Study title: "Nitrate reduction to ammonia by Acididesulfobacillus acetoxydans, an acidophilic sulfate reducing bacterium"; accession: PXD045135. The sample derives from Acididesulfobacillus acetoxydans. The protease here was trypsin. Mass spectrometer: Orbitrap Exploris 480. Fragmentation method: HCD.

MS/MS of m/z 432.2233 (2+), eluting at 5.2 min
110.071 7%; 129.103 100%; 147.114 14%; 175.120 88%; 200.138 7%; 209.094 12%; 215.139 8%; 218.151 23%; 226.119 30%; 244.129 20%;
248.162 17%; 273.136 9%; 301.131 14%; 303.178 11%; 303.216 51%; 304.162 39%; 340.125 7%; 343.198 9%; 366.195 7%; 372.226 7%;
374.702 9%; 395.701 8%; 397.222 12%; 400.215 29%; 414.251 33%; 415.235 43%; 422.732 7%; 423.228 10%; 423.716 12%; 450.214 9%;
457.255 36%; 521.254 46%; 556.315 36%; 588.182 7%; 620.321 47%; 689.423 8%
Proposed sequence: DKVAM[Oxidation]QR
Conf.: 0.90
PTMs: oxidation on M5; Chemical formula: C34H62N12O12S; Monoisotopic mass: 862.4331 Da; Explained intensity: 38%; Organism: Acididesulfobacillus acetoxydans
Explained peaks: 175.120 is y_1, 620.321 is y_5, 521.254 is y_4, 457.255 is y_4-CH4SO, 226.119 is b_2-H2O, 244.129 is b_2, 423.716 is p-NH3++, 303.178 is y_2, 450.214 is y_3, 343.198 is b_3, 366.195 is y_6-NH3++